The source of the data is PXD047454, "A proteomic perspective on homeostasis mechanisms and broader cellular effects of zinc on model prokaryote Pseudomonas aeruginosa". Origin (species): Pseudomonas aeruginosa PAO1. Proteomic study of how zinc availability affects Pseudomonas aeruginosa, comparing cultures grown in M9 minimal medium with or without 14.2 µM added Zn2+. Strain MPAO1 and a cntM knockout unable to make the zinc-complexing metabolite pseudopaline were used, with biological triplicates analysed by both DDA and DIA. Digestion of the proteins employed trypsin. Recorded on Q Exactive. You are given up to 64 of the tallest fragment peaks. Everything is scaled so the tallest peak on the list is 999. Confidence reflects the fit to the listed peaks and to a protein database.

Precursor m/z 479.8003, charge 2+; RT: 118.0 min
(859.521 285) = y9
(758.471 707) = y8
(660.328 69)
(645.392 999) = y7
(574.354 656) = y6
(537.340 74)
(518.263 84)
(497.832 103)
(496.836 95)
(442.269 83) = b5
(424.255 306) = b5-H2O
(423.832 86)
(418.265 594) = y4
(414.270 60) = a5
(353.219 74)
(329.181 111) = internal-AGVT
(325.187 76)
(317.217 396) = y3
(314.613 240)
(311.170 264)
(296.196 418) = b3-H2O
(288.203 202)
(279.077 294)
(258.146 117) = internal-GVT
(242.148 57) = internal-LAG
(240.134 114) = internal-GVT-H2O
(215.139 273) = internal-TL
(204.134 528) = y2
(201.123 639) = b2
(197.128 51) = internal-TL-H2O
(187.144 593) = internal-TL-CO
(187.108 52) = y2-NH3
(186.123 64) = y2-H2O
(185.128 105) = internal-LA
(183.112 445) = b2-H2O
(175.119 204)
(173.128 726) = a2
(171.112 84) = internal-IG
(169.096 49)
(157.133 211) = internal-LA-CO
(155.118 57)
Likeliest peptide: VTLAGVTIGK, probability 0.99
Modifications: none; Protein match: Mce/MlaD domain-containing protein (PA4454, Q9HVW3); Protein's organism: Pseudomonas aeruginosa; Neutral mass: 957.586 Da; Residues the ladder does not order: G9-K10